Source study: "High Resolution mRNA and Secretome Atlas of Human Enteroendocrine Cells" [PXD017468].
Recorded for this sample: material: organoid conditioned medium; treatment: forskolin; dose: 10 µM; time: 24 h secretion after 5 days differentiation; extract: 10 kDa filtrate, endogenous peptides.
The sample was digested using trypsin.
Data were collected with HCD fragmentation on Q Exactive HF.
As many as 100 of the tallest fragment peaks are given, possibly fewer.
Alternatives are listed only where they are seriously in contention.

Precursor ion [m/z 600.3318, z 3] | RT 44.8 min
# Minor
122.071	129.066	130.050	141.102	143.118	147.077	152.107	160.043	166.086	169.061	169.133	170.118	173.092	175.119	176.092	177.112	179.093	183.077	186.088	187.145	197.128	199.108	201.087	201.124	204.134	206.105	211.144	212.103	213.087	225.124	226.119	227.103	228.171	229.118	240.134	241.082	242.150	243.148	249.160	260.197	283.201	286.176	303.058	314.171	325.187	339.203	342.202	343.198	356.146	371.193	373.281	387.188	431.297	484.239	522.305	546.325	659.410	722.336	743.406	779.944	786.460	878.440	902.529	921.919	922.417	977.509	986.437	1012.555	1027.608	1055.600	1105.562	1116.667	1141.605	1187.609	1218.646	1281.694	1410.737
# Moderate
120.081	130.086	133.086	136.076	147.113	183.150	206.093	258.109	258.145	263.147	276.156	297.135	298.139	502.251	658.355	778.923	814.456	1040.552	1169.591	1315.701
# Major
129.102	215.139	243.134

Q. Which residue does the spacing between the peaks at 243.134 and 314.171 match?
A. With a residue mass of 71.037, alanine (A) matches the gap of 71.037.

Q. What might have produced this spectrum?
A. LEAGLPLQVRGYPEEK 99%

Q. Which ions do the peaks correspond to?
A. 215.139 a2 | 243.134 b2 | 129.102 y1-H2O | 1315.701 y11 | 658.355 y11(2+) | 258.145 y2-H2O | 502.251 y4 | 276.156 y2 | 147.113 y1 | 183.150 int(LP-CO) | 130.086 y1-NH3 | 136.076 Imm-Y | 258.109 int(EAG) | 778.923 y14(2+) | 339.203 int(PLQ) | 1105.562 y9 | 343.198 a4 | 242.150 int(LQ) | 211.144 int(LP) | 1218.646 y10 | 977.509 y8 | 878.440 y7 | 225.124 b2-H2O | 227.103 int(PE) | 356.146 int(PEE) | 286.176 a3 | 371.193 b4 | 743.406 y13(2+) | 183.077 int(EA-H2O) | 484.239 y4-H2O | 314.171 b3 | 199.108 int(PE-CO) | 173.092 int(EA-CO) | 722.336 y6 | 129.066 int(AG) | 387.188 y3-H2O | 201.087 int(EA)

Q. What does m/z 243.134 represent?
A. At m/z 243.134: b2, corresponding to the first 2 residues (LE), charge 1+.

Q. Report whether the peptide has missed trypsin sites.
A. Missed cleavage count: 1; located after R10.

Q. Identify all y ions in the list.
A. y1, y2, y4, y6, y7, y8, y9, y10, y11, y13 and y14.